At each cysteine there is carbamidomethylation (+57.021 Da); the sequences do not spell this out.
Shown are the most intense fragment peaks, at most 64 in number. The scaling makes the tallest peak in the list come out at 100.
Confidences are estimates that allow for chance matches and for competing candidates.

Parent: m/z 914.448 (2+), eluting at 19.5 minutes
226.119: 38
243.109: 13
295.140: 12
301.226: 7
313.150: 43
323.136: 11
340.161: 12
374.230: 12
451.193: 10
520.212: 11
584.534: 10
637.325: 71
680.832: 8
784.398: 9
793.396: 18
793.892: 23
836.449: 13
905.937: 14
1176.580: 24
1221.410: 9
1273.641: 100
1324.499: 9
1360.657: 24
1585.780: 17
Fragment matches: 836.449 y7+; 1176.580 y10+ +PQD; 1273.641 y11+ +P; 637.325 y11++; 1360.657 y12+ +S; 680.832 y12++; 1585.780 y14+ +PQ; 793.396 y14++; 243.109 b2+ +QN; 340.161 b3+ +P; 784.398 y14-H2O++; 323.136 b3-NH3+; 451.193 b4-NH3+; 905.937 parent-NH3++; 226.119 int(PQ); 295.140 int(PQS-H2O); 313.150 int(PQS); 793.892 y14++ iso1
Best match: QNPQSPPQDSSVTSK(lac)R [unlikely, 35%]
Observed mass: 1826.881 Da

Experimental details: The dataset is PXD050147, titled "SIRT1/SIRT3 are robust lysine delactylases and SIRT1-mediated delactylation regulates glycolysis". Organism of origin: Homo sapiens. The sample: strain: HepG2; material: cells; health: hepatoblastoma; genotype: SIRT1 knockout; extract: lysine lactylation peptide enrichment (pan anti-Kla). Peptides were generated by digestion with trypsin. The peptide ions were fragmented by HCD; the mass spectrometer was Q Exactive HF.